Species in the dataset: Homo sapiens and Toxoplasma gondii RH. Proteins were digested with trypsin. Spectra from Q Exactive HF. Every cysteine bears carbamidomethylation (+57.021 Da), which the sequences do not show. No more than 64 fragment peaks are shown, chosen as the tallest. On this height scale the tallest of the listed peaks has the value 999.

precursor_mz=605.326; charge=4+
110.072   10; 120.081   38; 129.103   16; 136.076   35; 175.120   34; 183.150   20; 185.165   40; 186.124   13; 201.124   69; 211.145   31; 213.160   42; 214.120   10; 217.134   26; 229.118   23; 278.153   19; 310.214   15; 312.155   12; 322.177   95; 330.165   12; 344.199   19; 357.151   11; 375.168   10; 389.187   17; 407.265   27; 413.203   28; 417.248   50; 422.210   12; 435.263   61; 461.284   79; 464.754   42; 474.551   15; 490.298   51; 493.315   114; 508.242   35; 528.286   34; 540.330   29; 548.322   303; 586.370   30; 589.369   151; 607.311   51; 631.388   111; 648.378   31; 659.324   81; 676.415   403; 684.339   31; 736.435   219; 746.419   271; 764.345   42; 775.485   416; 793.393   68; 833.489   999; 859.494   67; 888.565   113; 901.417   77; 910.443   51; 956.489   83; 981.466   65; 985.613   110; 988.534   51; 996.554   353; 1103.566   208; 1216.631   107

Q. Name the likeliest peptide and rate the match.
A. LAHEHAPSIVFIDEIDAVGTKR [0.99]

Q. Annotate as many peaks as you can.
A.
y1 175.120
y4 461.284
y6 631.388
y7 746.419
y8 859.494
y9 988.534
y10 1103.566
y11 1216.631
b6 659.324
b6^2 330.165
b8^2 422.210
b9 956.489
b10^2 528.286
b8-H2O^2 413.203
immonium H 110.072
immonium F 120.081

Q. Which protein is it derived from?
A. 26S proteasome regulatory subunit 4 homolog (BN1205_085800, B9Q1S5, Toxoplasma gondii), residues 274 to 295.

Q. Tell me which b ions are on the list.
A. b6, b8, b9 and b10.

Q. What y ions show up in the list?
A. y1, y4, y6, y7, y8, y9, y10 and y11.

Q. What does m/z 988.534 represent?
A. m/z 988.534 corresponds to y9, i.e. the last 9 residues (EIDAVGTKR), charge 1+.